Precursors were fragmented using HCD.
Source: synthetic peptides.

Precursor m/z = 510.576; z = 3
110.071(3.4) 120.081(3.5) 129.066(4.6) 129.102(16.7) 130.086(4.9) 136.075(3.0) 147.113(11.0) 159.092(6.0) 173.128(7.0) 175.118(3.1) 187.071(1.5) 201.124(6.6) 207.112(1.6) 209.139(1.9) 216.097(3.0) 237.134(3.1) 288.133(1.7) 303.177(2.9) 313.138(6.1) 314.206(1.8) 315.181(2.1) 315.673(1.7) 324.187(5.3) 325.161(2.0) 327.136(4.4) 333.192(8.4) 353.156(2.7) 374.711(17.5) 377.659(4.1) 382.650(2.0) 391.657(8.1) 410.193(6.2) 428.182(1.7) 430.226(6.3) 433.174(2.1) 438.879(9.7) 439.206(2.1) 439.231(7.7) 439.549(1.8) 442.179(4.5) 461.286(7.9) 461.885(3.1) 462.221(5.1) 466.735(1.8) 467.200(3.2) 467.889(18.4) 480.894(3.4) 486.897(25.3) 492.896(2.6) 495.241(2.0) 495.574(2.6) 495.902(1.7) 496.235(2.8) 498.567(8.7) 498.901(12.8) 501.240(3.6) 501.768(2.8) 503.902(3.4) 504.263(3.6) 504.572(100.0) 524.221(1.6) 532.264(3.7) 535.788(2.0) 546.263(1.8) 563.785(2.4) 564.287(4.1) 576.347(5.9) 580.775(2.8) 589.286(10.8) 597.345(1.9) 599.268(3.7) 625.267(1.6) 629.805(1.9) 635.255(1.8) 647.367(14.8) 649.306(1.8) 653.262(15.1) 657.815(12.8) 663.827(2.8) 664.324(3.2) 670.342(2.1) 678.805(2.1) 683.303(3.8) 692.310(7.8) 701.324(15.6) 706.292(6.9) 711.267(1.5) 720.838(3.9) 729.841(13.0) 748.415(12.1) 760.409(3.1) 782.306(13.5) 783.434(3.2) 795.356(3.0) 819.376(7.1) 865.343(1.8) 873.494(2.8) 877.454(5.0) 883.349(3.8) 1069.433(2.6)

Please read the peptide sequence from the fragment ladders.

Converting the precursor at m/z 510.576 (3+) to neutral mass gives 1528.706 Da.

The y ladder begins at 19.018 (water plus a proton) and is read from the C-terminus:
y1 147.113: +128.095 = K
y2 333.192: +186.079 = W
y3 461.286: +128.094 = K
y4 647.367: +186.081 = W
y5 748.415: +101.048 = T
y6 877.454: +129.039 = E
Gap between the last y ion and the whole peptide (MH+): 652.26 = an open gap

b ladder from the N-terminus, baseline proton = 1.007:
b? 129.066: +128.059 = a gap that may be Q, or A + G (this step gives no order)
b? 216.097: +87.031 = S
b? 353.156: +137.059 = H
b? 467.200: +114.044 = N
b? 524.221: +57.021 = G
b? 653.262: +129.041 = E
b? 782.306: +129.044 = E
b? 883.349: +101.043 = T
b? 1069.433: +186.084 = W
Last b ion to whole peptide (MH+, less water): 442.27 = an open gap

Sequence with mass gaps: [128.059]SHNGEETWKWK.

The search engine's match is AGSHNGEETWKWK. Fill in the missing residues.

AG weighs 128.059, for the gap of 128.059.
Total: 1528.706 Da calculated, 1528.706 Da from the precursor.

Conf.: 99%
Labelled peaks: 147.113: y1, 333.192: y2, 461.286: y3, 647.367: y4, 324.187: y4^2, 748.415: y5, 374.711: y5^2, 877.454: y6, 439.231: y6^2, 532.264: y8^2, 589.286: y9^2, 657.815: y10^2, 438.879: y10^3, 701.324: y11^2, 467.889: y11^3, 729.841: y12^2, 486.897: y12^3, 129.066: b2, 216.097: b3, 353.156: b4, 467.200: b5, 524.221: b6, 653.262: b7, 327.136: b7^2, 782.306: b8, 391.657: b8^2, 883.349: b9, 442.179: b9^2, 1069.433: b10, 599.268: b11^2, 692.310: b12^2, 129.102: y1-H2O, 130.086: y1-NH3, 315.181: y2-H2O, 315.673: y4-NH3^2, 430.226: y6-H2O^2, 495.241: y7-NH3^2, 580.775: y9-NH3^2, 649.306: y10-NH3^2, 720.838: y12-H2O^2, 635.255: b7-H2O, 382.650: b8-H2O^2, 865.343: b9-H2O, 433.174: b9-H2O^2, 683.303: b12-H2O^2, 325.161: a4, 439.206: a5, 625.267: a7, 504.572: precursor-H2O^3, 187.071: int(GE), 288.133: int(TW), 110.071: H immonium, 159.092: W immonium